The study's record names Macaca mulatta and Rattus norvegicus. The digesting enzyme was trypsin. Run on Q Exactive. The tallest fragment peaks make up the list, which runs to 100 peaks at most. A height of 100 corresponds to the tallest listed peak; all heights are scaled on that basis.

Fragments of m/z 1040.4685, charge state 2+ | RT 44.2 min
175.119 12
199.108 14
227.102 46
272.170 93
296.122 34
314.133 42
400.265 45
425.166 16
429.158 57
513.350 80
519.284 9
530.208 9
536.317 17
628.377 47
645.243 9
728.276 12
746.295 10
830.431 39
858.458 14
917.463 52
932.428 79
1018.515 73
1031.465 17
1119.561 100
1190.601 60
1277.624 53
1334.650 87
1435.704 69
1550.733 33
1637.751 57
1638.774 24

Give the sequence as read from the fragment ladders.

Precursor m/z 1040.4685 at 2+ works out to 2078.922 Da neutral mass.

Stepping through the y ions from the C-terminus, beginning from water plus a proton (19.018):
y1 175.119: +156.101 = R
y2 272.170: +97.051 = P
y3 400.265: +128.095 = K
y4 513.350: +113.085 = L/I
y5 628.377: +115.027 = D
y7 830.431: +202.054 = a gap (could be D + S, in either order)
y8 917.463: +87.032 = S
y9 1018.515: +101.052 = T
y10 1119.561: +101.046 = T
y11 1190.601: +71.040 = A
y12 1277.624: +87.023 = S
y13 1334.650: +57.026 = G
y14 1435.704: +101.054 = T
y15 1550.733: +115.029 = D
y16 1637.751: +87.018 = S
Final y -> MH+: 442.18 = residues left unassigned

b ions, from the N-terminus, starting at a proton (1.007):
b 314.133: +313.126 = residues left unassigned
b 530.208: +216.075 = a gap (could be D + T, or E + S, in either order)
b 645.243: +115.035 = D

b 314.133 plus y 1637.751 differs from the neutral mass plus two protons by 129.05 = E

Together the steps give <313.126>ESDTGSATTS<202.054>DLKPR, with each open stretch written as its mass. I and L are not distinguished.

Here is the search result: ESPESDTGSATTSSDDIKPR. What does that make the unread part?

313.126 = ESP (calculated 313.127)
202.054 = SD (calculated 202.059)
Calculated mass 2078.924 Da; observed 2078.922 Da.

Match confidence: 0.99
What each peak is:
  175.12 y1
  199.11 internal PE-CO
  227.10 internal PE
  272.17 y2
  296.12 b3-H2O
  314.13 b3
  400.27 y3
  425.17 b4-H2O
  429.16 internal PESD
  513.35 y4
  530.21 b5
  628.38 y5
  645.24 b6
  728.28 b7-H2O
  830.43 y7
  917.46 y8
  932.43 y18²⁺
  1018.52 y9
  1031.47 precursor-H2O²⁺
  1119.56 y10
  1190.60 y11
  1277.62 y12
  1334.65 y13
  1435.70 y14
  1550.73 y15
  1637.75 y16